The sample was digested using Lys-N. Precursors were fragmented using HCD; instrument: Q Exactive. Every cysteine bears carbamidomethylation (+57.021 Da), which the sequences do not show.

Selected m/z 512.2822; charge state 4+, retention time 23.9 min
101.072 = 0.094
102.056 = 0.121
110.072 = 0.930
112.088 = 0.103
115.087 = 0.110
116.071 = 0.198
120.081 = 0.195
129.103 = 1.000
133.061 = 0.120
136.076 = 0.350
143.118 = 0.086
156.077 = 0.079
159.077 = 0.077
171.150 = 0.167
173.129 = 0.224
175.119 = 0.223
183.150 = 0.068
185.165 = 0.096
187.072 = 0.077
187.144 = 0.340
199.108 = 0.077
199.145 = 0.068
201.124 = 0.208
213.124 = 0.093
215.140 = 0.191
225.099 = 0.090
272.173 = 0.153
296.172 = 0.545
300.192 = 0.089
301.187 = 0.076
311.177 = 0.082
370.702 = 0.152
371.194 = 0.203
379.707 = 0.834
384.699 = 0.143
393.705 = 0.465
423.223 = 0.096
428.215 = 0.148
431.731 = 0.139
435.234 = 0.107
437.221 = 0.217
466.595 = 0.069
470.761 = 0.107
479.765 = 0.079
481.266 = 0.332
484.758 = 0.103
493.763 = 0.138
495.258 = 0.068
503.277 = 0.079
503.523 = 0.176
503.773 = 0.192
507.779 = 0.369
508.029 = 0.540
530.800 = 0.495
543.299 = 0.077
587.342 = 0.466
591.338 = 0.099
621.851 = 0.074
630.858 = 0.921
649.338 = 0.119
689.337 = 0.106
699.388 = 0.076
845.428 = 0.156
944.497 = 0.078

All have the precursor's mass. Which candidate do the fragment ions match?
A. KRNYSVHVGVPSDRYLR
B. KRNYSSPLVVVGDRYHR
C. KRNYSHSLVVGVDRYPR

C

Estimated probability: 0.99
Ions assigned:
110.07	immonium H
112.09	immonium R-NH3
136.08	immonium Y
171.15	internal VV-CO
173.13	internal SL-CO
175.12	y1
199.15	internal VV
201.12	internal SL
225.10	internal SH
272.17	y2
296.17	y4²⁺
300.19	internal SLV
371.19	internal VGVD
384.70	b6-H2O²⁺
393.71	b6²⁺
423.22	y7-NH3²⁺
428.22	b7-H2O²⁺
431.73	y7²⁺
435.23	y3
437.22	b7²⁺
466.60	y12³⁺
481.27	y8²⁺
484.76	b8-H2O²⁺
493.76	b8²⁺
507.78	prec-H2O⁴⁺
508.03	prec-NH3⁴⁺
530.80	y9²⁺
543.30	b9²⁺
587.34	y10²⁺
591.34	y4
621.85	y11-H2O²⁺
630.86	y11²⁺
649.34	b5
689.34	y5-NH3
699.39	y12²⁺
845.43	y7-NH3
944.50	y8-NH3